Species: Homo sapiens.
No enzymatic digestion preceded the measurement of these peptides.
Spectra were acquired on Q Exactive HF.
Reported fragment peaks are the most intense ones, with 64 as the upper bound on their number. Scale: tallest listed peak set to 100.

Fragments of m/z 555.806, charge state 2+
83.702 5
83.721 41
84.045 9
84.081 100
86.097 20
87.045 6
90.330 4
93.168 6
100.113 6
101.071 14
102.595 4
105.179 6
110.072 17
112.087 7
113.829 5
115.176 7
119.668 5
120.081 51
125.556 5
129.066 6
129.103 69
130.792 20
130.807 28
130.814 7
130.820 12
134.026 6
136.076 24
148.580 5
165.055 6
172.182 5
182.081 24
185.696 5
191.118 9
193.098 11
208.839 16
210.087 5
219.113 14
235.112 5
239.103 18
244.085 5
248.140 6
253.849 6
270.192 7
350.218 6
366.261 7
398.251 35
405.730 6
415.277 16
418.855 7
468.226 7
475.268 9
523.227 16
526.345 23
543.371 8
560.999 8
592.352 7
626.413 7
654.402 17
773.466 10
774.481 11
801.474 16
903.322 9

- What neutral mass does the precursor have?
  1109.597 Da, calculated as (m/z − 1.00728) × 2.

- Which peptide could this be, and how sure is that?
    RLQKQFAGY, probability 99%

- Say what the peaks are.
  84.045 imm(Q-17), 84.081 imm(K-17), 86.097 imm(L/I), 101.071 imm(Q), 112.087 imm(R-17), 120.081 imm(F), 136.076 imm(Y), 182.081 y1, 239.103 y2, 270.192 b2, 398.251 b3, 475.268 int. KQFA, 526.345 b4, 626.413 a5, 654.402 b5, 801.474 b6

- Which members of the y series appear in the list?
  y1 and y2.